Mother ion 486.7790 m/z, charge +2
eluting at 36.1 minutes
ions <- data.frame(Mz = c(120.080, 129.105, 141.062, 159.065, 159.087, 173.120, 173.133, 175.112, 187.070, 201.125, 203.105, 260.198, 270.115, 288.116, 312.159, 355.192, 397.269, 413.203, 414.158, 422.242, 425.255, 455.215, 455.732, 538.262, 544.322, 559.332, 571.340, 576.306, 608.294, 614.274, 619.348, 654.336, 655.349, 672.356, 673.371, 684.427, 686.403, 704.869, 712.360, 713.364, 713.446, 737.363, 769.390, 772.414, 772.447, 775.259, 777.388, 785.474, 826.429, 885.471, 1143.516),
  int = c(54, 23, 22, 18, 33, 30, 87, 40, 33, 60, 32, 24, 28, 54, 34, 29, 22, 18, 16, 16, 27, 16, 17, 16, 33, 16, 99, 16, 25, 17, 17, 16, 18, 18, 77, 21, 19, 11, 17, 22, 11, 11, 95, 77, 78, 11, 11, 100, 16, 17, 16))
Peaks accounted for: 260.20 y2 +LK; 544.32 y4 +FH; 673.37 y5 +E; 772.45 y6 +V; 201.13 b2 +SL; 576.31 b5 +VEF; 713.36 b6 +H; 655.35 y5-H2O; 120.08 imm(F)
Best candidate: SLVEFHLK - very strong, 98%
Formula: C46H73N11O12
Precursor error: -0.6 ppm
Explained intensity: 23%
Bond coverage: 5 of 7
Precursor neutral mass: 971.543 Da
Order taken from the database: S1-L2, L7-K8

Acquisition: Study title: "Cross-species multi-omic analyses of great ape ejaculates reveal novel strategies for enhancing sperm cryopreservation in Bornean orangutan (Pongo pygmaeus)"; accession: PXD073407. Species listed for the study: Pan troglodytes and Pongo pygmaeus. Digestion: trypsin. Mass spectrometer used: Orbitrap Fusion.